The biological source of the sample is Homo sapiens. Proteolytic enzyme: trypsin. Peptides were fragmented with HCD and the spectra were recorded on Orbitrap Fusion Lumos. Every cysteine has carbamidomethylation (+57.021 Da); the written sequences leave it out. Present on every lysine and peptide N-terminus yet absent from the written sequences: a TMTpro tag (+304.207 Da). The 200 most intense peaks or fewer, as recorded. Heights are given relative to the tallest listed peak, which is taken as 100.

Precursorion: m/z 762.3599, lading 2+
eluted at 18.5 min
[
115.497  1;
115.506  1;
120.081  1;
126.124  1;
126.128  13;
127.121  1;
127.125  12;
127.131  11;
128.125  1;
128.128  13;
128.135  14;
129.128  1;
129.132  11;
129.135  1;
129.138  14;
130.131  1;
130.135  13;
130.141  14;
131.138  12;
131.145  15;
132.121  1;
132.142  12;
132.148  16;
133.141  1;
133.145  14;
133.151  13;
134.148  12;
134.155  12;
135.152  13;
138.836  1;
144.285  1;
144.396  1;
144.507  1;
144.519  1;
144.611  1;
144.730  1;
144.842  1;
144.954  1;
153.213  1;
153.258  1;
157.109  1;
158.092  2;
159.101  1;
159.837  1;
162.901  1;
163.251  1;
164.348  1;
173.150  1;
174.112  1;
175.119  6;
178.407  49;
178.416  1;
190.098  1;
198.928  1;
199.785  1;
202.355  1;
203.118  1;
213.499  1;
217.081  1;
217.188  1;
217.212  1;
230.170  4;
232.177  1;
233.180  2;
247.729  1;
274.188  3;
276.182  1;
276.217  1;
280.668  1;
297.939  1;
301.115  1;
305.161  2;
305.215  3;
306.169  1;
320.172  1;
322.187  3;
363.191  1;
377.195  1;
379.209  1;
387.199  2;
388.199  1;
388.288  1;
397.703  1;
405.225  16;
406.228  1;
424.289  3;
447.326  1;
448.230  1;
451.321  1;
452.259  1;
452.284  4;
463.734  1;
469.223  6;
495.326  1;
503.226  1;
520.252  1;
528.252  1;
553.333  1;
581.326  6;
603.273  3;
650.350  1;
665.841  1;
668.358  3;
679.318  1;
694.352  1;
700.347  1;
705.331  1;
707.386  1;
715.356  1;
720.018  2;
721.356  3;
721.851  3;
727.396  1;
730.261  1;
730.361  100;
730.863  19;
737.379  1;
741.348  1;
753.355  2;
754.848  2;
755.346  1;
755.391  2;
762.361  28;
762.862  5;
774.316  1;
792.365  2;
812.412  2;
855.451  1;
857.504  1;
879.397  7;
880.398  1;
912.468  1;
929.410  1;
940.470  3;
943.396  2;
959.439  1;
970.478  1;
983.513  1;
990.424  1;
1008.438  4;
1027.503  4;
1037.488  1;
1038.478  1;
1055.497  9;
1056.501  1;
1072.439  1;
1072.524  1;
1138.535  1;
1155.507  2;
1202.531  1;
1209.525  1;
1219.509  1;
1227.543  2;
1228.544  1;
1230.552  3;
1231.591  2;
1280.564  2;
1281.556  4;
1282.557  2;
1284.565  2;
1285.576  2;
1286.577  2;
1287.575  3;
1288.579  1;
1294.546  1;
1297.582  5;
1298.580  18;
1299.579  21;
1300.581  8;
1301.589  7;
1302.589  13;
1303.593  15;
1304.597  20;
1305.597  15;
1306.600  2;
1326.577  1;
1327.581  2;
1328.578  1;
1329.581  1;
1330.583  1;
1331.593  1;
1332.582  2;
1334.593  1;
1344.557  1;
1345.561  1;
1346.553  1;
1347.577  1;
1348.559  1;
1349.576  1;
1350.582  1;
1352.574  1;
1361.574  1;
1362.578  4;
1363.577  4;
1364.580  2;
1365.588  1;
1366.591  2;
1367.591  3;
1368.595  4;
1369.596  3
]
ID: FESSGQDM[+15.9949]FR
Chance of being right: 90%
Alternative assignments: none in contention
Modifications: oxidation on M8
Chemical formula: C59[13C]7H99N15[15N]2O22S
Precursor error: +0.4 ppm
Bond coverage: 9 of 9
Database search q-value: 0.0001
Protein match: Thyroid receptor-interacting protein 11 (TRIP11, Q15643)
Taxon: Homo sapiens
Precursor neutral mass: 1522.705 Da
Peak labels:
730.361  p-CH4SO 2+
762.361  p 2+
730.863  p-CH4SO 2+ isotope
405.225  y3-CH4SO
132.148  reporter
131.145  reporter
128.135  reporter
129.138  reporter
130.141  reporter
133.145  reporter
126.128  reporter
135.152  reporter
128.128  reporter
133.151  reporter
130.135  reporter
127.125  reporter
134.148  reporter
131.138  reporter
132.142  reporter
134.155  reporter
129.132  reporter
127.131  reporter
1055.497  b7
879.397  y8-CH4SO
469.223  y3
175.119  y1
581.326  b2
762.862  p 2+ isotope
1008.438  y9-CH4SO
452.284  b1
1027.503  a7
322.187  y2
940.470  b6
668.358  b3
424.289  a1
305.215  cleaved tag
753.355  p-H2O 2+
158.092  y1-NH3
305.161  y2-NH3
755.391  b4
792.365  y7-CH4SO
812.412  b5
943.396  y8
1332.582  b9-NH3
120.081  Imm-F
705.331  y6-CH4SO
1331.593  b9-H2O
1138.535  b8-CH4SO
1072.439  y9
880.398  y8-CH4SO isotope
1056.501  b7 isotope
553.333  a2
520.252  y4-CH4SO
1202.531  b8
737.379  b4-H2O
406.228  y3-CH4SO isotope
129.128  reporter
727.396  a4
650.350  b3-H2O
1038.478  b7-NH3
130.131  reporter
1037.488  b7-H2O
129.135  reporter
127.121  reporter
126.124  reporter
157.109  y1-H2O
133.141  reporter
128.125  reporter